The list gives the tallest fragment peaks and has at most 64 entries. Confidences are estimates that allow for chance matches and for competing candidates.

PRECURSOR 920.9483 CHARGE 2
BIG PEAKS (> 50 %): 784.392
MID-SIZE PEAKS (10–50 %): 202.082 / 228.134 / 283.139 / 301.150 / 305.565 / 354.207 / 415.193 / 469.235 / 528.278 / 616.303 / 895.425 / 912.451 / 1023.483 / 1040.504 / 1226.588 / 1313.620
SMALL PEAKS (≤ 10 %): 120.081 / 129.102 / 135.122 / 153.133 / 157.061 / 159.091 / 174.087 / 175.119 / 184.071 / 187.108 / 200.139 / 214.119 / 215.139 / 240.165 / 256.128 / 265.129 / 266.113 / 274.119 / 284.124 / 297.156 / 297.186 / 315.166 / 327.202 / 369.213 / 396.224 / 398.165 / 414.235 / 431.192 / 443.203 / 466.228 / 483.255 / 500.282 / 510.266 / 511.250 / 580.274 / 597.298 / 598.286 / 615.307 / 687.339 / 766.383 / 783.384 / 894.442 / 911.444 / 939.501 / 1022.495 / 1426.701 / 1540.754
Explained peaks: 784.392 y8; 301.150 b3; 354.207 y4; 1313.620 y12; 895.425 y9-NH3; 202.082 b2; 283.139 b3-H2O; 1226.588 y11; 469.235 y5; 1023.483 y10-NH3; 415.193 b4; 616.303 y6; 528.278 b5; 228.134 NL internal; 912.451 y9; 1040.504 y10; 766.383 y8-H2O; 174.087 a2; 284.124 b3-NH3; 511.250 b5-NH3; 431.192 PAFD internal; 894.442 y9-H2O; 214.119 VN internal; 398.165 b4-NH3; 1540.754 y14; 783.384 b7-H2O; 200.139 NL-CO internal; 1022.495 y10-H2O; 297.156 QPA internal; 687.339 y7; 135.122 y1-H2O; 184.071 b2-H2O; 159.091 Imm-W; 597.298 b6-H2O; 1426.701 y13; 510.266 b5-H2O; 240.165 y2; 315.166 NLS internal; 615.307 b6; 153.133 y1; 297.186 y3; 443.203 WQQ internal; 327.202 VNL internal; 274.119 SW internal; 598.286 b6-NH3; 414.235 SVNL internal; 911.444 b8-H2O; 120.081 Imm-F; 500.282 a5; 187.108 SV internal
Best hit: NSVNLSWQQPAFDGGSK(+6) (near certain)
PTMs: a heavy SILAC label on K17; Formula: C74[13C]6H119N23O27; Precursor error: -1.4 ppm; Backbone bonds with an ion: 15 of 16; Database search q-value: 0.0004; Precursor neutral mass: 1839.882 Da; Order not shown by the fragments: N1-S2

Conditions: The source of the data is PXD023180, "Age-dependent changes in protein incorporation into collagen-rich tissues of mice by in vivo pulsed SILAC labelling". The sample was prepared from Mus musculus. Sample conditions: treatment: pulsed SILAC heavy lysine diet. Digestion enzyme: trypsin. Fragmentation was done with HCD.